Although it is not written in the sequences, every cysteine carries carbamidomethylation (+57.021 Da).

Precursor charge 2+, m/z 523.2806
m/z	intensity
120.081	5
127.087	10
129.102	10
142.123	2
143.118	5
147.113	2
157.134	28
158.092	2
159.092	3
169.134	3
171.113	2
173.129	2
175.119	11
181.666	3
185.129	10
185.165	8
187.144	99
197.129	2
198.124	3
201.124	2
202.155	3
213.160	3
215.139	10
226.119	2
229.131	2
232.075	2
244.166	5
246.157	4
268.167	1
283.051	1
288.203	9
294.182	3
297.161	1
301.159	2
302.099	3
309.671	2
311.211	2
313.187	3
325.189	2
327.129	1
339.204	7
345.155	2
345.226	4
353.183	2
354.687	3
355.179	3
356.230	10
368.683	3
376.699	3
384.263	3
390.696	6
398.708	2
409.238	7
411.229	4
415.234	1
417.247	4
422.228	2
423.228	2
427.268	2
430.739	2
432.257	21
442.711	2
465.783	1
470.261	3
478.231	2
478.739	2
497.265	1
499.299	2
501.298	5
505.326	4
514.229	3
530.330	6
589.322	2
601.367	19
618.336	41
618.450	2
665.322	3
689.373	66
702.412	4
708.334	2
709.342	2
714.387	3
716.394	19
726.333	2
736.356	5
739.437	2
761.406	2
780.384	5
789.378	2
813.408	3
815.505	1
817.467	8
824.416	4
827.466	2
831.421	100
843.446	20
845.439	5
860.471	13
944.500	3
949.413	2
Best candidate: TIDDALELR (high)
Modifications: none | Chemical formula: C44H76N12O17 | Monoisotopic mass: 1044.5451 Da | Error: +1.4 ppm | Share of listed intensity explained: 39% | Bond coverage: 8 of 8 | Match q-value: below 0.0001 | Precursor neutral mass: 1044.547 Da
Fragment annotation: 831.421 y7; 187.144 a2; 601.367 y5; 716.394 y6; 175.119 y1; 215.139 b2; 288.203 y2; 530.330 y4; 417.247 y3; 944.500 y8; 813.408 y7-H2O; 302.099 internal DDA; 197.129 b2-H2O; 158.092 y1-NH3

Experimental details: The analysed material came from Mycobacterium tuberculosis H37Rv. Protein digestion was performed with trypsin. Analysis was carried out on Orbitrap Eclipse.